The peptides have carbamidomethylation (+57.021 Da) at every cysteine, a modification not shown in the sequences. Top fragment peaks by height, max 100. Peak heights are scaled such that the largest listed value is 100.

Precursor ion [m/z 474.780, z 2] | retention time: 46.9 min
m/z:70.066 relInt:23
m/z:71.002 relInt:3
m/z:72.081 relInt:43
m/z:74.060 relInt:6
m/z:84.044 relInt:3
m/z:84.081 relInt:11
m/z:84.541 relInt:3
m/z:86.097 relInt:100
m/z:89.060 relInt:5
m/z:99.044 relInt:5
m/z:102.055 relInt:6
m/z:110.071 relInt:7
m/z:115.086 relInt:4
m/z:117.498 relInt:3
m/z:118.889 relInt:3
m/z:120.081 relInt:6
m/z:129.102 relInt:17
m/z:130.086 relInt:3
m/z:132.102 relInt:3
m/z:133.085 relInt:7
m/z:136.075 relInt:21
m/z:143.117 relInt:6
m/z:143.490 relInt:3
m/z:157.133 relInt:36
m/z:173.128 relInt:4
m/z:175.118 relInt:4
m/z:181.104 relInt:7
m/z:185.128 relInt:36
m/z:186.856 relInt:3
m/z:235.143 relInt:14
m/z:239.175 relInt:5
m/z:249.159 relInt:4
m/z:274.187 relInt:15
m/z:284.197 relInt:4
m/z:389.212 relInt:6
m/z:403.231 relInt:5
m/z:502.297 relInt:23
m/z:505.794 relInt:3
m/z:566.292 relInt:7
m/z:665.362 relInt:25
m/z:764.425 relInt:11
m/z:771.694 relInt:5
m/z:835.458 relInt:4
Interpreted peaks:
- Imm-L/I, 86.10
- Imm-V, 72.08
- b2, 185.13
- a2, 157.13
- y5, 665.36
- y4, 502.30
- Imm-Y, 136.08
- y2, 274.19
- y6, 764.43
- y3, 389.21
- y7, 835.46
- b3, 284.20
Likeliest peptide: LAVYIDRV
Probability correct: 0.99
Monoisotopic mass: 947.5440 Da | Backbone bonds with an ion: 6 of 7 | Source protein: Prelamin-A/C (Lmna, P48678) | Position in protein: 42-49 | Taxon: Mus musculus | Measured neutral mass: 947.545 Da

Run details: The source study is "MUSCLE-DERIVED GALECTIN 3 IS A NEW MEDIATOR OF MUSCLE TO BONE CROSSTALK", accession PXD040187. The sample originates from Mus musculus. The digesting enzyme was trypsin. Instrument | Q Exactive.